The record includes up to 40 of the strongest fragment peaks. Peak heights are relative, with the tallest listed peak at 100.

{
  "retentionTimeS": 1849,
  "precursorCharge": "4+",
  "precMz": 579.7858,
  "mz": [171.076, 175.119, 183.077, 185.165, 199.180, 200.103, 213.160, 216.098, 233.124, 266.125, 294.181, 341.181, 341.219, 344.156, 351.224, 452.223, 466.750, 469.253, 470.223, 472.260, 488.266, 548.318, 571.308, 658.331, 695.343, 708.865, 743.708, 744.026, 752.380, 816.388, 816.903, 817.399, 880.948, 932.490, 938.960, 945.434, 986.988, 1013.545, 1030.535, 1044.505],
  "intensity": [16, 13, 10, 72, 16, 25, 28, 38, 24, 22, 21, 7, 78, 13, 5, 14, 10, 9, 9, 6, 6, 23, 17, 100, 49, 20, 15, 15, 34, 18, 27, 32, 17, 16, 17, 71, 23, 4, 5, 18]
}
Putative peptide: SGAQPDKESTVDRLSEQGHFK
Match probability: 99%
PTMs: none
Precursor error: -0.0 ppm
Matched intensity: 27%
Measured neutral mass: 2315.114 Da
Residues whose order the peaks leave open: G2-A3, P5-D6, T10-Q17, G18-H19, F20-K21
Assigned peaks:
294.181	y2 +FK
488.266	y4 +GH
708.865	y12²⁺
752.380	y13²⁺ +S
816.903	y14²⁺ +E
880.948	y15²⁺ +K
986.988	y17²⁺ +PD
743.708	y20³⁺ +GAQ
216.098	b3 +SGA
344.156	b4 +Q
341.181	internal PDK
470.223	internal PDKE
817.399	y14²⁺+i
Looks chimeric with: IVEQDTMPPK/2 at m/z 579.30, with b2 213.160, y3 341.219, y4 472.260, y7 816.388, y8 945.434, y9 1044.505

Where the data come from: Sample organism: Mus musculus. Protease for the digest: trypsin. The mass spectrometer used was Q Exactive HF-X, with HCD as the fragmentation method.